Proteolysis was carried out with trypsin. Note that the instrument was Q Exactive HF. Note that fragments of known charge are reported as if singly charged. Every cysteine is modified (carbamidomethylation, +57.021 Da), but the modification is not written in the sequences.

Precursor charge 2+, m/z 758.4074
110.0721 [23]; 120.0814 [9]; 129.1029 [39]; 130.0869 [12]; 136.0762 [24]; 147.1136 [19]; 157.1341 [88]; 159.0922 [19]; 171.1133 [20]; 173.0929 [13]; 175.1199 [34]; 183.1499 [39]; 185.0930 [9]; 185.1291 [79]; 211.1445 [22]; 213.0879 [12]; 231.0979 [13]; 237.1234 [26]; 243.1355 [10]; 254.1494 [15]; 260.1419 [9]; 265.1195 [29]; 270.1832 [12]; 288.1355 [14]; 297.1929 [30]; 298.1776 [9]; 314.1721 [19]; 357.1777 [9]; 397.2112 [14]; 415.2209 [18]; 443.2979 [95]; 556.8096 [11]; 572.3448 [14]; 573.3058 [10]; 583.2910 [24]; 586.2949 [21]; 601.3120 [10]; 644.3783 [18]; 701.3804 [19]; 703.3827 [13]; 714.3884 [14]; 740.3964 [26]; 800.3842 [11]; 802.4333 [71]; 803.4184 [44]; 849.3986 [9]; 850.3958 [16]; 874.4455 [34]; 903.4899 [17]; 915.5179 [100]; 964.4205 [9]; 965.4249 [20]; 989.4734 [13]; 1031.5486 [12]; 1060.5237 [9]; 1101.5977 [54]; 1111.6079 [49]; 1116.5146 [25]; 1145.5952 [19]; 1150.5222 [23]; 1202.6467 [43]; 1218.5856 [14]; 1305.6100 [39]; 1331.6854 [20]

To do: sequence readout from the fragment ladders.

Precursor at m/z 758.4074 and 2+, hence neutral mass 1514.800 Da.

y-ion series, C-terminus onward, starting at 19.018 (water plus a proton):
y1 147.1136: +128.0958 = K
y(n) 443.2979: +296.1843 = a gap, not read here
y(n) 572.3448: +129.0469 = E
y(n) 701.3804: +129.0356 = E
y(n) 802.4333: +101.0529 = T
y(n) 915.5179: +113.0846 = L/I
y(n) 1101.5977: +186.0798 = W
y(n) 1202.6467: +101.0490 = T
y(n) 1331.6854: +129.0387 = E
From the final y ion to the whole peptide (MH+): 184.12 = a gap, perhaps A + L/I

b-ion series, N-terminus onward, starting at 1.007 (a proton):
b2 185.1291: +184.1218 = a gap, perhaps A + L/I
b3 314.1721: +129.0430 = E
b4 415.2209: +101.0488 = T
b6 714.3884: +299.1675 = a gap, perhaps L/I + W

That gives [gap 184.1218]ETWLTEE[gap 296.1843]K; these steps do not settle the rest. Read L as L or I.

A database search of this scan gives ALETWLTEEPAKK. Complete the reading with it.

184.1218 = AL (calculated 184.121)
296.1843 = PAK (calculated 296.185)
The peptide's calculated mass is 1514.798 Da.

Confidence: secure
Annotated peaks:
915.52,y8
443.30,y4
157.13,a2
185.13,b2
802.43,y7
1101.60,y9
1202.65,y10
129.10,y1-18
297.19,internal PAK
583.29,b5-18
1331.69,y11
314.17,b3
147.11,y1
159.09,imm(W)
701.38,y6
415.22,b4
572.34,y5
714.39,b6
288.14,internal TW
397.21,b4-18
231.10,internal ET
213.09,internal ET-18
130.09,y1-17
243.14,internal LE
260.14,internal TW-28